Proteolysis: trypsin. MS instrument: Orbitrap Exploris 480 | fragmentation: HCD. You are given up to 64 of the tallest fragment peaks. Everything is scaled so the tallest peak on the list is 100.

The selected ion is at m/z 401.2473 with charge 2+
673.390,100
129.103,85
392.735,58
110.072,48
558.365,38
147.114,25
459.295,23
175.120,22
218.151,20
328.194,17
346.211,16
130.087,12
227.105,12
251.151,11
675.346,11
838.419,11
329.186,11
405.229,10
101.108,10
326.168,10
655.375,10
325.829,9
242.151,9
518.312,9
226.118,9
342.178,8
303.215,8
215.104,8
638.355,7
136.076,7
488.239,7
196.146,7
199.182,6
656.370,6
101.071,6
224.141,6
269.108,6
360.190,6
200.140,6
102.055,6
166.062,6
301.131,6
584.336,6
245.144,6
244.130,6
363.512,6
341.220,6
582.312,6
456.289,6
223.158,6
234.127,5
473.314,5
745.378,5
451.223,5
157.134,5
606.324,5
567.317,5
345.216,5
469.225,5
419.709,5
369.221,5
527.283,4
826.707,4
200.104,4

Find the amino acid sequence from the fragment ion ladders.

The precursor sits at m/z 401.2473 with charge 2+, so the neutral mass is 800.480 Da.

Series: y; read from: C-terminus; start: water plus a proton (19.018):
y1 147.114: +128.096 = K
y2 218.151: +71.037 = A
y3 346.211: +128.060 = Q
y4 459.295: +113.084 = L/I
y5 558.365: +99.070 = V
y6 673.390: +115.025 = D
Taking the last y ion from MH+ leaves 128.10 = K

In the b series, reading runs from the N-terminus and begins at a proton (1.007):
b2 244.130: +243.123 = tentatively D + K, or R + S, order unknown
b4 456.289: +212.159 = tentatively L/I + V, order unknown
b5 584.336: +128.047 = Q
b6 655.375: +71.039 = A
Delta (MH+ - H2O - last b): 128.10 = K

Matched peptide: KDVLQAK. Calculated mass: 800.476 Da. Telling L from I takes more than these masses.

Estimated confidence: 0.99
Peaks accounted for:
  101.07 immonium Q
  101.11 a1
  129.10 y1-H2O
  130.09 y1-NH3
  147.11 y1
  200.10 int QA
  200.14 y2-H2O
  215.10 int DV
  218.15 y2
  226.12 b2-H2O
  227.11 b2-NH3
  242.15 int LQ
  244.13 b2
  326.17 b3-NH3
  328.19 b6(2+)
  329.19 y3-NH3
  341.22 int VLQ
  346.21 y3
  392.74 precursor-NH3(2+)
  456.29 b4
  459.30 y4
  558.37 y5
  567.32 b5-NH3
  584.34 b5
  638.36 b6-NH3
  655.38 b6
  656.37 y6-NH3
  673.39 y6